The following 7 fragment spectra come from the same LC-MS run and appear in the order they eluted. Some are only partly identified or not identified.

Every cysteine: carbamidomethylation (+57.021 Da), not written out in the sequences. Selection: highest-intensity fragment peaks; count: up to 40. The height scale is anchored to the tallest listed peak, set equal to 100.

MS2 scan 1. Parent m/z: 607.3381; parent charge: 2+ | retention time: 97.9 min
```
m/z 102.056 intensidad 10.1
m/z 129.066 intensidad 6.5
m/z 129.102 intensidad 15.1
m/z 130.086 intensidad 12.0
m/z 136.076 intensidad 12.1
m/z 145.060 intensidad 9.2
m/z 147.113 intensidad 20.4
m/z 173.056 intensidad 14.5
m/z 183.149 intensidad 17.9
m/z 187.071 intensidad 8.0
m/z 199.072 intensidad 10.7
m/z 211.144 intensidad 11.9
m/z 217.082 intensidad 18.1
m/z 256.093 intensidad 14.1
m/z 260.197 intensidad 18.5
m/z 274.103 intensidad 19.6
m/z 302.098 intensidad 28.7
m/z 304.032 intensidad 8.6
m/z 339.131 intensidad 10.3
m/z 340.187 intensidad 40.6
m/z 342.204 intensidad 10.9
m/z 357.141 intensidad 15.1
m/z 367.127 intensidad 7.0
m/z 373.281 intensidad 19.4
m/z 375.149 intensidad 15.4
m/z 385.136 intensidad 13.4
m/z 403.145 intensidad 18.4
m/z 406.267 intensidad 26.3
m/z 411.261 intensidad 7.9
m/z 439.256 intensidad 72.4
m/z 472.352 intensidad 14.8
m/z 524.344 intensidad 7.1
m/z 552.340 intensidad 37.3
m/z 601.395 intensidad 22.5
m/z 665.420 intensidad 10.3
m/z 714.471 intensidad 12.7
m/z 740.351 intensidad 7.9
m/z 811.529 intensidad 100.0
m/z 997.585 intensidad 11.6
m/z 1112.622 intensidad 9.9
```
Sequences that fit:
- TN(+0.98)GEPIEVILK (confident)
Theoretical neutral mass: 1212.6602 Da
Neutral mass: 1212.662 Da
Marked peaks:
  102.06 E immonium
  129.10 y1-H2O
  130.09 y1-NH3
  145.06 internal-N(+0.98)G-CO
  147.11 y1
  173.06 internal-N(+0.98)G
  183.15 internal-PI-CO
  187.07 internal-GE
  199.07 b2-H2O
  211.14 internal-PI
  217.08 b2
  256.09 b3-H2O
  260.20 y2
  274.10 b3
  302.10 internal-N(+0.98)GE
  340.19 internal-EPI
  342.20 internal-IEV
  373.28 y3
  375.15 a4
  385.14 b4-H2O
  403.15 b4
  406.27 y7++
  439.26 internal-PIEV
  472.35 y4
  552.34 internal-PIEVI
  601.40 y5
  665.42 internal-PIEVIL
  714.47 y6
  811.53 y7
  997.59 y9
  1112.62 y10

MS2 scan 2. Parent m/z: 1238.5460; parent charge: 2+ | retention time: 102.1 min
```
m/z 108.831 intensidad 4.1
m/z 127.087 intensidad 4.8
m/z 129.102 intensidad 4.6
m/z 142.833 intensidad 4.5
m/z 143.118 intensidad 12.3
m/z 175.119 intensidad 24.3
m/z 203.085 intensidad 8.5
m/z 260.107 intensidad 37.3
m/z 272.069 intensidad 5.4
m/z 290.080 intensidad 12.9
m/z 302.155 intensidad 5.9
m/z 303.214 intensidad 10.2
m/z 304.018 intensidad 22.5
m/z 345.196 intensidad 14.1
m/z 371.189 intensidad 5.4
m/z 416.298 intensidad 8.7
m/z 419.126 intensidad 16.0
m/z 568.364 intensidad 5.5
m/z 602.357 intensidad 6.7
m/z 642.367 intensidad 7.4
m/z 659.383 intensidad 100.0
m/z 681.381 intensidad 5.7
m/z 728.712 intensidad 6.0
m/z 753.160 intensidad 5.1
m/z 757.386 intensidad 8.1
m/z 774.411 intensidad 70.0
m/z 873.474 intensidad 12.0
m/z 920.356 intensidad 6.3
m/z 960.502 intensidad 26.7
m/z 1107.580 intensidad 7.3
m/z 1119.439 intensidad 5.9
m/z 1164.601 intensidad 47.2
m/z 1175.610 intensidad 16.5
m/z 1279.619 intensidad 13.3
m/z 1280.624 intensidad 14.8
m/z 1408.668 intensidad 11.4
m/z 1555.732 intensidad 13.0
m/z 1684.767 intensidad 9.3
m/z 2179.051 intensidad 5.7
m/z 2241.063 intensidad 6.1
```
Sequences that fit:
- AMGIECEEFEDGFSVN(+0.98)GGELKR at M+1 (probable)
Theoretical neutral mass: 2474.0730 Da
Neutral mass: 2475.077 Da (M+1 peak)
Marked peaks:
  175.12 y1
  203.09 b2
  260.11 b3
  272.07 internal-EC-H2O
  290.08 internal-EC
  302.16 internal-MGI
  303.21 y2
  416.30 y3
  419.13 internal-ECE
  602.36 y5
  659.38 y6
  757.39 y7-NH3
  774.41 y7
  873.47 y8
  920.36 b8
  960.50 y9
  1107.58 y10
  1164.60 y11
  1279.62 y12
  1280.62 y12 M+1
  1408.67 y13
  1555.73 y14
  1684.77 y15

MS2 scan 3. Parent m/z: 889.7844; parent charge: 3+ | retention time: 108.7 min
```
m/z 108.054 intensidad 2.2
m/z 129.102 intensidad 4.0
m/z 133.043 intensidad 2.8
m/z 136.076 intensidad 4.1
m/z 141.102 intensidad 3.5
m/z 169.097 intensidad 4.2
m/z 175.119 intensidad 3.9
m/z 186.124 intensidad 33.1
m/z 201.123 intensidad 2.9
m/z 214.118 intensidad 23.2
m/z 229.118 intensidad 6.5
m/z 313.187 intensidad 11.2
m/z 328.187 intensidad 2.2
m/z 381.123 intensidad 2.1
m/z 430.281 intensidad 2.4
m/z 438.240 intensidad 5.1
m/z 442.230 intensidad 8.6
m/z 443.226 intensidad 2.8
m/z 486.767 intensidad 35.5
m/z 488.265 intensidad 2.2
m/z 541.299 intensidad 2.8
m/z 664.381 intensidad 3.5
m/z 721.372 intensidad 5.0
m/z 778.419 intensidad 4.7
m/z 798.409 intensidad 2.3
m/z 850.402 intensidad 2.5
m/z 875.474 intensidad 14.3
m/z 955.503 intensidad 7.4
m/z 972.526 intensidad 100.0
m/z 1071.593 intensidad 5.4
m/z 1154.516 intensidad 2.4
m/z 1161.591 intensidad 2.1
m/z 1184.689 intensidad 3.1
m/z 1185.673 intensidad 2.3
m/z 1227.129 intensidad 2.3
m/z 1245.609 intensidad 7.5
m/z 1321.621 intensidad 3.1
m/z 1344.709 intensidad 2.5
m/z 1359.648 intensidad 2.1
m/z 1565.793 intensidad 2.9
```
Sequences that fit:
- NVVEVDTSEKGYCLVPPNSFALAR at M+2 (confident)
Theoretical neutral mass: 2664.3218 Da
Neutral mass: 2666.331 Da (M+2 peak)
Marked peaks:
  133.04 C(cam) immonium
  136.08 Y immonium
  175.12 y1
  186.12 a2
  201.12 internal-VE-CO
  214.12 b2
  229.12 internal-VE
  313.19 b3
  328.19 internal-VVE
  381.12 internal-GYC
  430.28 y4
  438.24 y8++
  442.23 b4
  486.77 y9++
  541.30 b5
  664.38 y6
  778.42 y7
  875.47 y8
  955.50 y9-NH3
  972.53 y9
  1071.59 y10
  1184.69 y11
  1321.62 b12
  1344.71 y12

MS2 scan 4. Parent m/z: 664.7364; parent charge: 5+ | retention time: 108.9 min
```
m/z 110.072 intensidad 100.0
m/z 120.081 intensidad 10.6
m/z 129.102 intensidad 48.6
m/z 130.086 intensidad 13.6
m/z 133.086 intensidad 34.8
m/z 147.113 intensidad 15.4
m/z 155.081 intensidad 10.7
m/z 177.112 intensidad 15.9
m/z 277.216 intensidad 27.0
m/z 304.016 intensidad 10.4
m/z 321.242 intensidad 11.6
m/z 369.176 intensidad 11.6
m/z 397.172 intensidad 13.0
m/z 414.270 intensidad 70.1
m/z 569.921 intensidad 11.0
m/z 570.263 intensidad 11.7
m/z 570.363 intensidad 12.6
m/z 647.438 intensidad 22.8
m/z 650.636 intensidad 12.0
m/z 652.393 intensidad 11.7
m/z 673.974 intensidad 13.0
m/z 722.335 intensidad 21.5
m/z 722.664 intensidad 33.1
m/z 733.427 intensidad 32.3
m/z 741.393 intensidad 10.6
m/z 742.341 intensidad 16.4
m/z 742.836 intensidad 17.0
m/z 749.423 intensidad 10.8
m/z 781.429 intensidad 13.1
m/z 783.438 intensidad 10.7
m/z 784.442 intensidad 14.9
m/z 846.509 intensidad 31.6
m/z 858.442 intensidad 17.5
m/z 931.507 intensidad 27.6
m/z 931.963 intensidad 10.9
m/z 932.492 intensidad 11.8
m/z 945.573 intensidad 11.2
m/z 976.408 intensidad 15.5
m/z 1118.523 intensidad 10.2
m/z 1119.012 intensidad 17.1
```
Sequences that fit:
- ARFDEENNLHWAHSLESAGAHVIYGVPGLK at M+2 (probable)
Theoretical neutral mass: 3316.6378 Da
Neutral mass: 3318.646 Da (M+2 peak)
Marked peaks:
  110.07 H immonium
  120.08 F immonium
  129.10 y1-H2O
  130.09 y1-NH3
  147.11 y1
  155.08 internal-PG
  414.27 y4
  569.92 b14+++
  570.36 y6
  650.64 b16+++
  722.34 b19+++
  722.66 b19+++ M+1
  733.43 y7
  742.34 b12++
  781.43 y22+++
  846.51 y8
  945.57 y9
  976.41 b8
  1118.52 b20++

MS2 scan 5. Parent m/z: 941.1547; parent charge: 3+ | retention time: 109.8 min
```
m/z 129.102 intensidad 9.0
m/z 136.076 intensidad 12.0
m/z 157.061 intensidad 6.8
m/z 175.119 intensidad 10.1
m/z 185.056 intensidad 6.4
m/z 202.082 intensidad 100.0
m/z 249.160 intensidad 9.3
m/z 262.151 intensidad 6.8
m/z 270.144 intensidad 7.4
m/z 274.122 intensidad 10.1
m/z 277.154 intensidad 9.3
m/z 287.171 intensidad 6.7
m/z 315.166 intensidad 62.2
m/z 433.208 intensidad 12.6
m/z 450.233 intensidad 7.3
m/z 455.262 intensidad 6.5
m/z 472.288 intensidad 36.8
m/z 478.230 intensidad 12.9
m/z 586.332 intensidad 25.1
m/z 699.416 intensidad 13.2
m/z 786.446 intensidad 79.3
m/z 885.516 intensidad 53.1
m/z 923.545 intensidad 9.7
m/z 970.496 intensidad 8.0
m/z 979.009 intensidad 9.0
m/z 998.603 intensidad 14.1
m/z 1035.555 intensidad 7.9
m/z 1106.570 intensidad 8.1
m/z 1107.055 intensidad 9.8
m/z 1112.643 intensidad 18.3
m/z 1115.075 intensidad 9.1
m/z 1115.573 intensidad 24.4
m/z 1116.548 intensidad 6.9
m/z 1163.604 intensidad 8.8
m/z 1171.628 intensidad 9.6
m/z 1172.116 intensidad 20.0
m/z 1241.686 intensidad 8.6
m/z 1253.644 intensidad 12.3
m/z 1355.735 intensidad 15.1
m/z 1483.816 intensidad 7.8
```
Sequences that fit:
- SNLYLCLN(+0.98)TQEKNENLVSLNPISR at M+1 (possible)
- SNLYLCLNTQ(+0.98)EKNENLVSLNPISR at M+1 (unlikely)
- SNLYLCLNTQEKNENLVSLNPISR at M+2 (unlikely)
A deamidated peptide is hard to tell from a heavier isotope of the unmodified one.
Neutral mass: 2820.442 Da (M+1 peak)
Marked peaks, taking the likeliest candidate:
  136.08 Y immonium
  175.12 y1
  185.06 b2-NH3
  202.08 b2
  249.16 internal-LY-CO
  262.15 y2
  274.12 internal-LC
  277.15 internal-LY
  287.17 a3
  315.17 b3
  450.23 a4
  455.26 y4-NH3
  472.29 y4
  478.23 b4
  586.33 y5
  699.42 y6
  786.45 y7
  885.52 y8
  970.50 y17-NH3++
  979.01 y17++
  998.60 y9
  1035.56 y18++
  1107.06 y19-NH3++
  1112.64 y10
  1115.57 y19++
  1163.60 y20-NH3++
  1172.12 y20++
  1241.69 y11
  1253.64 y21++
  1355.74 y12
  1483.82 y13

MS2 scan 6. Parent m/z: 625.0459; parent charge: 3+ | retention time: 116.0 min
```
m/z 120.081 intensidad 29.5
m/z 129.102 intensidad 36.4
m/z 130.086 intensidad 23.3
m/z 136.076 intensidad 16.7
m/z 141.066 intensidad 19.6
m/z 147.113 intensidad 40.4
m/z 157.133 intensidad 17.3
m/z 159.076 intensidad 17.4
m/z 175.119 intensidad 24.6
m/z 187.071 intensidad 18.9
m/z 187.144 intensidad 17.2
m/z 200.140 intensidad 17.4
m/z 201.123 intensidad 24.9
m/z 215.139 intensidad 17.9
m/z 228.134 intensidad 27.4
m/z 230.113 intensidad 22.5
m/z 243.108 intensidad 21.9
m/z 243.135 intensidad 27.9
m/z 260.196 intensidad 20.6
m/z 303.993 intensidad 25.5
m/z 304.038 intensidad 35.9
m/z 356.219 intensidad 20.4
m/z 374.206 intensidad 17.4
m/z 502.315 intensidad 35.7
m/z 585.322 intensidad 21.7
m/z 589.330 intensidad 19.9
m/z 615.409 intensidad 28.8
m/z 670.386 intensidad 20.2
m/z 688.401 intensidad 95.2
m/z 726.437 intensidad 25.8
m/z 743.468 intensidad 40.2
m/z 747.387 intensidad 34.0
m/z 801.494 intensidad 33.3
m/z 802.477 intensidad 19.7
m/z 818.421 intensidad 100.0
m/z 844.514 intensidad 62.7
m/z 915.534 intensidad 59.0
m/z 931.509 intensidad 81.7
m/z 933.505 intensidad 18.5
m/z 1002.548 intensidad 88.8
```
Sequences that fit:
- KPYLSVLNLTQIELIK at M+1 (confident)
Theoretical neutral mass: 1871.1132 Da
Neutral mass: 1872.116 Da (M+1 peak)
Marked peaks:
  129.10 y1-H2O
  130.09 y1-NH3
  136.08 Y immonium
  147.11 y1
  187.14 y3++
  200.14 internal-LN-CO
  201.12 internal-LS
  215.14 internal-LT
  228.13 internal-LN
  230.11 internal-TQ
  243.14 internal-IE
  260.20 y2
  356.22 internal-IEL
  374.21 internal-PYL
  589.33 b5
  615.41 y5
  670.39 b6-H2O
  688.40 b6
  726.44 y6-NH3
  743.47 y6
  801.49 b7
  844.51 y7
  915.53 b8

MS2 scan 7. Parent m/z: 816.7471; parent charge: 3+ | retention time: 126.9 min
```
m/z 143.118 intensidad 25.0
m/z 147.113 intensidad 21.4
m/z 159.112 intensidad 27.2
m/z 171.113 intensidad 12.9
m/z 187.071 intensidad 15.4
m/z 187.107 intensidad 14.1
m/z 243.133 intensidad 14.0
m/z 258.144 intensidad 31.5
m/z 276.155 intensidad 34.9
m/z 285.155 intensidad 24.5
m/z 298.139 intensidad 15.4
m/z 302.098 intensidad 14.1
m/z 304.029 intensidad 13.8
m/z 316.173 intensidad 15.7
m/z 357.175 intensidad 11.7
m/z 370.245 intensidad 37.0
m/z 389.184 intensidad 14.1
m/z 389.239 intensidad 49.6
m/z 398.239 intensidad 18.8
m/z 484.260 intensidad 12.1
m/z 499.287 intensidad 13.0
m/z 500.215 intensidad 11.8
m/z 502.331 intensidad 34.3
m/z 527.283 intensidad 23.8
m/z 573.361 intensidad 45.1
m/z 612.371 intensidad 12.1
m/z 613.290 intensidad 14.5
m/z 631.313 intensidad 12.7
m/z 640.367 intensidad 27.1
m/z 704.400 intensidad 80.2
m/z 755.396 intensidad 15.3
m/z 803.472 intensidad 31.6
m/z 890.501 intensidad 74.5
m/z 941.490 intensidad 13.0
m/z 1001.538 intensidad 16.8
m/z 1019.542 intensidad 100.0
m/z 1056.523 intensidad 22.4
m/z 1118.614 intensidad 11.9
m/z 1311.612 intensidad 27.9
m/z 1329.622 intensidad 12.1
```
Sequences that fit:
- GLGGIEIDSVDADSVESVMALIEK at M+1 (confident)
Theoretical neutral mass: 2446.2149 Da
Neutral mass: 2447.219 Da (M+1 peak)
Marked peaks:
  143.12 a2
  147.11 y1
  159.11 internal-SV-CO
  171.11 b2
  187.07 internal-DA
  187.11 internal-SV
  243.13 internal-IE
  258.14 y2-H2O
  276.16 y2
  285.16 b4
  302.10 internal-DAD
  357.18 internal-GGIE
  370.25 a5
  389.18 internal-SVMA
  389.24 y3
  398.24 b5
  499.29 a6
  527.28 b6
  573.36 y5
  612.37 a7
  640.37 b7
  704.40 y6
  755.40 b8
  803.47 y7
  890.50 y8
  941.49 b10
  1001.54 y9-H2O
  1019.54 y9
  1056.52 b11
  1118.61 y10
  1311.61 b14-H2O
  1329.62 b14

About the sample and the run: The specimen is from Helicobacter cinaedi CCUG 18818 = ATCC BAA-847. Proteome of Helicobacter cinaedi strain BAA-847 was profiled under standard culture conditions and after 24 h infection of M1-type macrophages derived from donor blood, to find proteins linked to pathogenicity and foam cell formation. The sample: strain: ATCC BAA-847. Protein cleavage by trypsin. The mass spectrometer used for acquisition was Q Exactive HF.